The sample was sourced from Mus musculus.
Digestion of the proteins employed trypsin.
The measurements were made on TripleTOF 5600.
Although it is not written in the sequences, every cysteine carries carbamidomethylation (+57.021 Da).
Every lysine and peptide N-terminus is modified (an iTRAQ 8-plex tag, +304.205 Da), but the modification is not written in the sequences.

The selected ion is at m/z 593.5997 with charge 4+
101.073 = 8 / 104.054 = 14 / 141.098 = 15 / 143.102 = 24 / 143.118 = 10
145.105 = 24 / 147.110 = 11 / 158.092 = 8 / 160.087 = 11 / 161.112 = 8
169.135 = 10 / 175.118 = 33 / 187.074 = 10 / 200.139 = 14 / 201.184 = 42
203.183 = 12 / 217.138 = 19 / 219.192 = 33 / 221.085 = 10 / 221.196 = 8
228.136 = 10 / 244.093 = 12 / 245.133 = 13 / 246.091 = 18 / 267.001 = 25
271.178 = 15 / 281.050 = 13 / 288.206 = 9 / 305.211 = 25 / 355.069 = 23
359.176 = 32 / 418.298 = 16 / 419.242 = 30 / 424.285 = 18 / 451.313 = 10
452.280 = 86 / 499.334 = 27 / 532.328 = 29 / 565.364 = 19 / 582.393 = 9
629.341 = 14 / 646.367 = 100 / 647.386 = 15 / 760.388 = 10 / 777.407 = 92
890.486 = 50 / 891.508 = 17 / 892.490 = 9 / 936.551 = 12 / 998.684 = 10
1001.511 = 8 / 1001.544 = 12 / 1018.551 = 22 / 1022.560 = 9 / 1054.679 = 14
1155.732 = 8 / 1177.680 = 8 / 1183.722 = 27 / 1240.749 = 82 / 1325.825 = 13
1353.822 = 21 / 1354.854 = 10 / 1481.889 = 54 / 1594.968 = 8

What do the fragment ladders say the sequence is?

Precursor: m/z 593.5997; charge: 4+; neutral mass: 2370.370 Da.

From a start of water plus a proton (19.018), the y ions read from the C-terminal end:
y1 175.118: +156.100 = R
y2 288.206: +113.088 = L/I
y3 419.242: +131.036 = M
y4 532.328: +113.086 = L/I
y5 646.367: +114.039 = N
y6 777.407: +131.040 = M
y7 890.486: +113.079 = L/I
y8 1018.551: +128.065 = Q
The whole peptide (MH+) lies 1352.83 above the last y ion, matching a gap that this step does not resolve

The b series goes from the N-terminus, and its starting value is a proton (1.007):
b1 452.280: +451.273 = F with the terminal +304.21
b2 565.364: +113.084 = L/I
b4 1054.679: +489.315 = a mass that would fit G + K(+304.21)
b5 1183.722: +129.043 = E
b6 1240.749: +57.027 = G
b7 1353.822: +113.073 = L/I
b8 1481.889: +128.067 = Q
b9 1594.968: +113.079 = L/I

Putting the steps together: FL<gap 489.315>EGLQLMNLMLR. This is not a full sequence. Any L could be I.

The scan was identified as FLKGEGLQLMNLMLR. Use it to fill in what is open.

489.315 = K[iTRAQ8plex]G (calculated 489.322)
The peptide's calculated mass is 2370.374 Da.

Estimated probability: 99%
Peaks accounted for:
175.118	y1
288.206	y2
419.242	y3
532.328	y4
646.367	y5
777.407	y6
890.486	y7
1018.551	y8
452.280	b1
565.364	b2
499.334	b3++
1054.679	b4
1183.722	b5
1240.749	b6
1353.822	b7
1481.889	b8
1594.968	b9
158.092	y1-NH3
271.178	y2-NH3
629.341	y5-NH3
760.388	y6-NH3
424.285	a1
1155.732	a5
200.139	int(NL-CO)
217.138	int(LM-CO)
228.136	int(NL)
244.093	int(GEG)
245.133	int(LM)
246.091	int(MN)
359.176	int(LMN)
104.054	imm. M
305.211	whole tag